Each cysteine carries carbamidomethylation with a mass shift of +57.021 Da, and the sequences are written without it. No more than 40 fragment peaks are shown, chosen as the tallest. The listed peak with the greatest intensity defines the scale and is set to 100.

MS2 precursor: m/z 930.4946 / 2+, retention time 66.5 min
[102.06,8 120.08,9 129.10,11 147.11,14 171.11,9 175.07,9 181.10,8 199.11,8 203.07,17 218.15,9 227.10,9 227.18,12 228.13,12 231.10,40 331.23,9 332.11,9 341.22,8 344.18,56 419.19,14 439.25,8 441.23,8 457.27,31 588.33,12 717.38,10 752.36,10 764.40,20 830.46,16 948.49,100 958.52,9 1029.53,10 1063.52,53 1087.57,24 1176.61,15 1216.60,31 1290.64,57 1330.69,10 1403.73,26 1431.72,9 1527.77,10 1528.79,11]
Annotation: {"752.36": "y7", "948.49": "y9 +PV", "1063.52": "y10 +D", "1176.61": "y11 +I", "1290.64": "y12 +N", "1403.73": "y13 +I", "231.10": "b2 +TE", "344.18": "b3 +I", "457.27": "b4 +L", "439.25": "b4-18", "227.18": "internal IL", "228.13": "internal IN", "341.22": "internal LIN", "102.06": "immonium E"}
Shortlist: {"TEILINIDPVSNAAAYR": "almost certain"}
Chemical formula: C82H134N22O27 | Bonds covered: 8 of 16 | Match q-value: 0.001 | From protein: Arylsulfatase I-like (LOC116287081, A0A6P8H1M5) | Residues: 382-398 | Neutral mass: 1858.975 Da | Stretches of unproven order: T1-E2, P9-V10, S11-R17

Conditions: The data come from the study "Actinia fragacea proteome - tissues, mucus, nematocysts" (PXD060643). In terms of species, the sample is from Actinia fragacea. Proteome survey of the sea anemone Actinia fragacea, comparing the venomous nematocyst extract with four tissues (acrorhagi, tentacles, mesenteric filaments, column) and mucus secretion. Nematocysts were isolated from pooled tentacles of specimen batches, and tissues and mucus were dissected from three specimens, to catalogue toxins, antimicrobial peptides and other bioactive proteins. The sample: extract: SDT buffer protein extract, trypsin digest. Proteins were proteolysed with trypsin. The peptide ions were fragmented by HCD; the mass spectrometer was Q Exactive HF.